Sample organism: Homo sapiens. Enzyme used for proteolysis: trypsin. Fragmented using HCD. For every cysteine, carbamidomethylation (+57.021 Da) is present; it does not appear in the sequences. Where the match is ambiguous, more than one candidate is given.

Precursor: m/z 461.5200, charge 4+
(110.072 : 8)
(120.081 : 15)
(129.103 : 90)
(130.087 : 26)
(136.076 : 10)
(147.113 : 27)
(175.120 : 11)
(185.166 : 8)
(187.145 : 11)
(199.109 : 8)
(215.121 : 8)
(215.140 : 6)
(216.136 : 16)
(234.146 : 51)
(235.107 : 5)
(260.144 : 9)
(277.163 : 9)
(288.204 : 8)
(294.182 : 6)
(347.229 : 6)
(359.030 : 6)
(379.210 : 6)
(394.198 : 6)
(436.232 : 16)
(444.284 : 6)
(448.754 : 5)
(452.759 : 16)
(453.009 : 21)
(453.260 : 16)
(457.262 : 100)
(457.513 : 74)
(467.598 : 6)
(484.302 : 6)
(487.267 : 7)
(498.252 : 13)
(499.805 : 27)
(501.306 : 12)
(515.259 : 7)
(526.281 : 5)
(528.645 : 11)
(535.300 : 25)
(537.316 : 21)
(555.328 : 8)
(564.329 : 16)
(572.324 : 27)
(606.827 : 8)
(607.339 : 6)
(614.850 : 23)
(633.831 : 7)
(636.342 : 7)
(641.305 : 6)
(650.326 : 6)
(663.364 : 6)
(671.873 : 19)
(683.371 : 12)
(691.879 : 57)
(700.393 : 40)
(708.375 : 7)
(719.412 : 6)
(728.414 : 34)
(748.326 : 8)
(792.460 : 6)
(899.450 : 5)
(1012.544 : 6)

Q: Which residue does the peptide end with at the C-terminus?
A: K, that is, lysine.

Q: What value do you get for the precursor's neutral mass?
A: (m/z − 1.00728) × 4 = 1842.051 Da.

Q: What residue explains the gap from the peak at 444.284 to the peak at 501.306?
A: The step is 57.022; glycine (G) has residue mass 57.021 and matches it.

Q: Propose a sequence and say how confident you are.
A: KMKLNTEVREIGPLSK
Probability correct: 99%

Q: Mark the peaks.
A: 147.11 -> y1+ | 234.15 -> y2+ | 347.23 -> y3+ | 444.28 -> y4+ | 501.31 -> y5+ | 499.81 -> y9++ | 564.33 -> y10++ | 614.85 -> y11++ | 728.41 -> y13++ | 792.46 -> y14++ | 528.65 -> y14+++ | 572.32 -> y15+++ | 260.14 -> b2+ | 700.39 -> b12++ | 129.10 -> y1-H2O+ | 130.09 -> y1-NH3+ | 216.14 -> y2-H2O+ | 719.41 -> y13-H2O++ | 484.30 -> b4-NH3+ | 606.83 -> b10-NH3++ | 663.36 -> b11-NH3++ | 691.88 -> b12-NH3++ | 457.26 -> parent-NH3++++ | 457.51 -> parent-NH3++++ iso1

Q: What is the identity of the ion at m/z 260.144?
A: m/z 260.144 corresponds to b2+, i.e. the first 2 residues (KM), charge 1+.

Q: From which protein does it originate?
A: Ephrin type-A receptor 7 (EPHA7, Q15375), residues 164 to 179.

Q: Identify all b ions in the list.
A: b2 and b12.